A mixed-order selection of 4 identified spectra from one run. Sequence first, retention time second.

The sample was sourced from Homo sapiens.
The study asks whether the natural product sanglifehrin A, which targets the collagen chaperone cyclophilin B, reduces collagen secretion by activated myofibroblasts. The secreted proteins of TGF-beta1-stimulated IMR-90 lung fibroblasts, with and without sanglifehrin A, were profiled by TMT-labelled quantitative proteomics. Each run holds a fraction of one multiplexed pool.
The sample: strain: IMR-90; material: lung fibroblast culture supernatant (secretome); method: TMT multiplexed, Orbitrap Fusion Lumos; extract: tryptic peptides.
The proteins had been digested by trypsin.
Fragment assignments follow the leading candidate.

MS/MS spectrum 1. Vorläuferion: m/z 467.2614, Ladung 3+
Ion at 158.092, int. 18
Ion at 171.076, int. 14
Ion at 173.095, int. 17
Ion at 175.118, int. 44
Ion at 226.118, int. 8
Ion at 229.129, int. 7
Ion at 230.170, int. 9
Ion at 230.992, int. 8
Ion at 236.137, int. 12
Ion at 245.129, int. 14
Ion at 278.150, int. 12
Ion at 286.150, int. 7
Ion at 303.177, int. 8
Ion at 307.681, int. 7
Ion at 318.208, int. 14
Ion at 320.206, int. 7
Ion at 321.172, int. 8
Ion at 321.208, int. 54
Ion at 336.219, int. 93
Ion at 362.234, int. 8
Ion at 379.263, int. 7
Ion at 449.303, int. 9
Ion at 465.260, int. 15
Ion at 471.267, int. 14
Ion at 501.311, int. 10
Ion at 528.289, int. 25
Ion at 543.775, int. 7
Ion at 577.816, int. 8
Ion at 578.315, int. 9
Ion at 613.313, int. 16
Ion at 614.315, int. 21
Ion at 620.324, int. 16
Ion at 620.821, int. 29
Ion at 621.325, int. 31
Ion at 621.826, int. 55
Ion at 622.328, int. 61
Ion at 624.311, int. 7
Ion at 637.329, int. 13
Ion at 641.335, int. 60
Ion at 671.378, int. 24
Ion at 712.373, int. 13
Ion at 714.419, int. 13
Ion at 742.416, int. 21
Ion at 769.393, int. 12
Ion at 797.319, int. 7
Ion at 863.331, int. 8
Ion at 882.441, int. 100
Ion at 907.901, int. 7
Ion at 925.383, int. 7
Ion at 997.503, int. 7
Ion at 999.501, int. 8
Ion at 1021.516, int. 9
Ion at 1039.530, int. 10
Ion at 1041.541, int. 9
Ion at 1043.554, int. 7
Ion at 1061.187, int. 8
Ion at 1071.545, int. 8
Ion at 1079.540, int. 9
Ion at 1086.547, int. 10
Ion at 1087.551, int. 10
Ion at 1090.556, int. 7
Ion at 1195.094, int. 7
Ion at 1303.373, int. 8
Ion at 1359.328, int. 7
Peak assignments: 175.12: y1 +R; 303.18: y3 +GA; 471.27: y5 +PA; 236.14: y5^2; 528.29: y6 +G; 641.34: y7 +P[Oxidation]; 321.17: y7^2; 712.37: y8 +A; 769.39: y9 +G; 882.44: y10 +P[Oxidation]; 362.23: b1 +[TMTpro]-G; 465.26: b7^2; 577.82: b10^2 +PAG; 158.09: y1-NH3; 229.13: y2-NH3; 286.15: y3-NH3; 624.31: y7-NH3; 1021.52: y11-NH3; 501.31: b2-NH3; 307.68: b3-NH3^2; 671.38: b4-NH3; 742.42: b5-NH3; 226.12: int(GPA); 578.32: b10^2 13C
Hits:
1) [TMTpro]-GRP[Oxidation]GAP[Oxidation]GPAGAR: highly likely, 90%
Eluted at 26.2 min

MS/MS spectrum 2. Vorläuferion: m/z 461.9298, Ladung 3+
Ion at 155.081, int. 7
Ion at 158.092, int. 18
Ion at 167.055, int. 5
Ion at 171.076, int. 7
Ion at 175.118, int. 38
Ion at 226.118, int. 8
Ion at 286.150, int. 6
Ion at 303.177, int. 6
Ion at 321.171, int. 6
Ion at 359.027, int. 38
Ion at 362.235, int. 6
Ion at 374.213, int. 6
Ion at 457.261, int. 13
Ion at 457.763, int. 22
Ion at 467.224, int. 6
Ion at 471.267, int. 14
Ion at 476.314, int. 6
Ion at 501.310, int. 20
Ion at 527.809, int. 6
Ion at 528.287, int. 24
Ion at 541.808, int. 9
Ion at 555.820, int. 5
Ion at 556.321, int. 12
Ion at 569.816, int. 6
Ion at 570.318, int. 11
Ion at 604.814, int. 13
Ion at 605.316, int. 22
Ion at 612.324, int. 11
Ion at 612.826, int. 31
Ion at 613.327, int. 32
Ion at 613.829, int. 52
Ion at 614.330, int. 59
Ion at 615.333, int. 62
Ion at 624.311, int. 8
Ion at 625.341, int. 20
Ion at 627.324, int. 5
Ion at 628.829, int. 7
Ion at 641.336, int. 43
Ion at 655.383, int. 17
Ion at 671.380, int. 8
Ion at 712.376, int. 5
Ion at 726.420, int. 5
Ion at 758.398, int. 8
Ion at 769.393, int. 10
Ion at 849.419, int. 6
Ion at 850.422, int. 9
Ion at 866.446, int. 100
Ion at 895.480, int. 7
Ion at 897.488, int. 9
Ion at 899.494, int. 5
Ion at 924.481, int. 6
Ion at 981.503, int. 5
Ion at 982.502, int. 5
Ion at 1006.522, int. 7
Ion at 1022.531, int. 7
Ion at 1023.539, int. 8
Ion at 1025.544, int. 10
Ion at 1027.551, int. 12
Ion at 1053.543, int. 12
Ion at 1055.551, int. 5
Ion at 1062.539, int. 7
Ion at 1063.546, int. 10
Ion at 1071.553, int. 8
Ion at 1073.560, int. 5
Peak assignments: 175.12: y1 +R; 303.18: y3 +GA; 374.21: y4 +A; 471.27: y5 +P; 528.29: y6 +G; 641.34: y7 +P[Oxidation]; 321.17: y7^2; 712.38: y8 +A; 769.39: y9 +G; 866.45: y10 +P; 362.24: b1 +[TMTpro]-G; 457.26: b7^2; 569.82: b10^2 +PAG; 158.09: y1-NH3; 286.15: y3-NH3; 624.31: y7-NH3; 849.42: y10-NH3; 501.31: b2-NH3; 655.38: b4-NH3; 726.42: b5-NH3; 226.12: int(PGA); 467.22: int(P[Oxidation]GPAGA)
Hits:
1) [TMTpro]-GRPGAP[Oxidation]GPAGAR: highly likely, 90%
Eluted at 32.6 min

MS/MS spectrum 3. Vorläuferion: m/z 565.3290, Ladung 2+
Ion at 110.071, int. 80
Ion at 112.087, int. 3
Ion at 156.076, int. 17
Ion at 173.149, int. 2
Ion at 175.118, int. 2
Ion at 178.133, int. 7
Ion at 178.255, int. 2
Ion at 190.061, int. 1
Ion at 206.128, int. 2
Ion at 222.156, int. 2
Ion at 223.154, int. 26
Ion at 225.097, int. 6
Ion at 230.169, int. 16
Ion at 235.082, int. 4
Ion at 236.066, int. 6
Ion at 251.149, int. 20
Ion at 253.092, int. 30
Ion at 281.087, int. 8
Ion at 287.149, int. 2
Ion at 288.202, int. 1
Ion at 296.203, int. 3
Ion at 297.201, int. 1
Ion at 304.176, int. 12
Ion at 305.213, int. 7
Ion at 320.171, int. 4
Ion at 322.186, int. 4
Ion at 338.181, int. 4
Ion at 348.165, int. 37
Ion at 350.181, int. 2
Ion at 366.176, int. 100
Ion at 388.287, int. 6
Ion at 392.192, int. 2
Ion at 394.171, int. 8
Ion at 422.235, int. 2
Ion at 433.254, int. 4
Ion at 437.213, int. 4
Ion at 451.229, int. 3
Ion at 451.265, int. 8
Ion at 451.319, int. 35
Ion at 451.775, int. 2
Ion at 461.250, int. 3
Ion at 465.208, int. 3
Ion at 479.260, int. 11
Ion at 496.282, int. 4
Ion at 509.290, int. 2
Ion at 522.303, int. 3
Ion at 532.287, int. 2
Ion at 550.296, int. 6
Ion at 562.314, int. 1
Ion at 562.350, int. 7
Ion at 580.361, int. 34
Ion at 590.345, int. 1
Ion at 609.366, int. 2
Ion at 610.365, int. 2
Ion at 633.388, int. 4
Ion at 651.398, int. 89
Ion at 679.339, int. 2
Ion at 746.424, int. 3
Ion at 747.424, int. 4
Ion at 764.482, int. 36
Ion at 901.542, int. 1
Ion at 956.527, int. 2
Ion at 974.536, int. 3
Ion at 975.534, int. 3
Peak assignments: 451.32: y1 +K[TMTpro]; 580.36: y2 +E; 651.40: y3 +A; 764.48: y4 +L; 901.54: y5 +H; 366.18: b3 +LDH; 479.26: b4 +L; 550.30: b5 +A; 679.34: b6 +E; 562.35: y2-H2O; 633.39: y3-H2O; 348.17: b3-H2O; 461.25: b4-H2O; 532.29: b5-H2O; 338.18: a3; 451.27: a4; 522.30: a5; 223.15: int(HL-CO); 225.10: int(DH-CO); 251.15: int(HL); 253.09: int(DH); 322.19: int(HLA); 437.21: int(DHLA); 451.23: int(HLAE); 110.07: immonium H; 305.21: intact tag
Hits:
1) LDHLAEK[TMTpro]: almost certain, 98%
Eluted at 36.7 min

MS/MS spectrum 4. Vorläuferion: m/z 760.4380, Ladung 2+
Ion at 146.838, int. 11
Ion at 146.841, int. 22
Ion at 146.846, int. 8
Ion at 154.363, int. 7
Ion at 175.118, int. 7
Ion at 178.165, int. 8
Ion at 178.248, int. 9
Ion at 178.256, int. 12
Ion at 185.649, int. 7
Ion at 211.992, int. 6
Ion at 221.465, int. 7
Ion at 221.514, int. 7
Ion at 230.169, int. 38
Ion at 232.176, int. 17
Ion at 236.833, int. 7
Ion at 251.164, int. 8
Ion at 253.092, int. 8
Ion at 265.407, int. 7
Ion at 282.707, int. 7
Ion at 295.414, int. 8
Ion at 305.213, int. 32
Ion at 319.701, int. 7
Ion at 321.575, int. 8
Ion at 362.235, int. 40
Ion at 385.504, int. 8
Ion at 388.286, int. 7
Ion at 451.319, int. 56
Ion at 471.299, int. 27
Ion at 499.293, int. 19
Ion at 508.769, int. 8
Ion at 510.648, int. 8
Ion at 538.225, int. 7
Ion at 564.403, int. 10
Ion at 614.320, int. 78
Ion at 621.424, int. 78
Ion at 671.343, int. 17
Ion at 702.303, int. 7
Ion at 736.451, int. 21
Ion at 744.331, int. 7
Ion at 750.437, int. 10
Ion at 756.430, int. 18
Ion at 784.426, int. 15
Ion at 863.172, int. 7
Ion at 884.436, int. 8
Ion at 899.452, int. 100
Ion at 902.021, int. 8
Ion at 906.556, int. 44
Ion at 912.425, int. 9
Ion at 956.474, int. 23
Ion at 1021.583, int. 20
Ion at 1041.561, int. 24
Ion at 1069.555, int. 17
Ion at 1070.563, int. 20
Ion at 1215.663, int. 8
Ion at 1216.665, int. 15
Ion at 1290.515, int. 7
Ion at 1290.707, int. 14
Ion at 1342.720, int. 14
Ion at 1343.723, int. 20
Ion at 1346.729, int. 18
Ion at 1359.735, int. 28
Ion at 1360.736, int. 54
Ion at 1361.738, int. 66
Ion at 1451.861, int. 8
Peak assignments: 451.32: y1 +K[TMTpro]; 564.40: y2 +L; 621.42: y3 +G; 736.45: y4 +D; 906.56: y6 +GL; 1021.58: y7 +N[Deamidated]; 362.24: b1 +[TMTpro]-G; 499.29: b2 +H; 614.32: b3 +N[Deamidated]; 671.34: b4 +G; 784.43: b5 +L; 899.45: b6 +D; 956.47: b7 +G; 1069.56: b8 +L; 471.30: a2; 756.43: a5; 1041.56: a8; 253.09: int(HN[Deamidated]); 305.21: intact tag; 1070.56: b8 13C
Hits:
1) [TMTpro]-GHN[Deamidated]GLDGLK[TMTpro]: almost certain, 99%
Eluted at 50.8 min